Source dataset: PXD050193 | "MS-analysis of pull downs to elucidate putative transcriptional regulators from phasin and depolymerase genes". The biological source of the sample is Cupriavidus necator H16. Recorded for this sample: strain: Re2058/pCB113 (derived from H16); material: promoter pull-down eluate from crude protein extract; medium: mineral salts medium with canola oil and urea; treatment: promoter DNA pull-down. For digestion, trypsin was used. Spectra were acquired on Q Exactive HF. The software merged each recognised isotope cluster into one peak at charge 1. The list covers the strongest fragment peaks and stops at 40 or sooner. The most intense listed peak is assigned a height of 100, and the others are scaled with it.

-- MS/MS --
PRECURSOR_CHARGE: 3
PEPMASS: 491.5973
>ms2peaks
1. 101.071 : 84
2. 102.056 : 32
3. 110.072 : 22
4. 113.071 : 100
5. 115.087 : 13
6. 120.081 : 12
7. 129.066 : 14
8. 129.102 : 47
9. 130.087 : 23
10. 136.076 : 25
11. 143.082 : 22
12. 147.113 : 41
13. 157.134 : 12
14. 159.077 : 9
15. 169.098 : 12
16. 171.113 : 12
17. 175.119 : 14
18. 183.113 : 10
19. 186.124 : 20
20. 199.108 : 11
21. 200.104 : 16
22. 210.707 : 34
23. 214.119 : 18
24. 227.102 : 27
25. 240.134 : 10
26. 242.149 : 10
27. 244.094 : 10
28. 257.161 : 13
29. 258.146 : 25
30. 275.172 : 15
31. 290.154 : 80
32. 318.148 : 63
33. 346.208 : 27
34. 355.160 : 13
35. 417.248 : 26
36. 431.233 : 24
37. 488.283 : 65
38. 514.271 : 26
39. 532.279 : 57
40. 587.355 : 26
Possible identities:
1. (+57.02)-M(+15.99)ILTPEQVAAAQK (confidence 0.70)
2. another sequence or form (confidence 0.30)
Peak annotations:
147.113,y1
275.172,y2
346.208,y3
417.248,y4
488.283,y5
587.355,y6
318.148,b2
431.233,b3
532.279,b4
129.102,y1-H2O
130.087,y1-NH3
257.161,y2-H2O
258.146,y2-NH3
514.271,b4-H2O
290.154,a2
115.087,internal AA-CO
143.082,internal AA
171.113,internal VA
199.108,internal TP
200.104,internal AQ
214.119,internal AAA
227.102,internal PE
242.149,internal VAA
355.160,internal PEQ
101.071,imm(Q)
102.056,imm(E)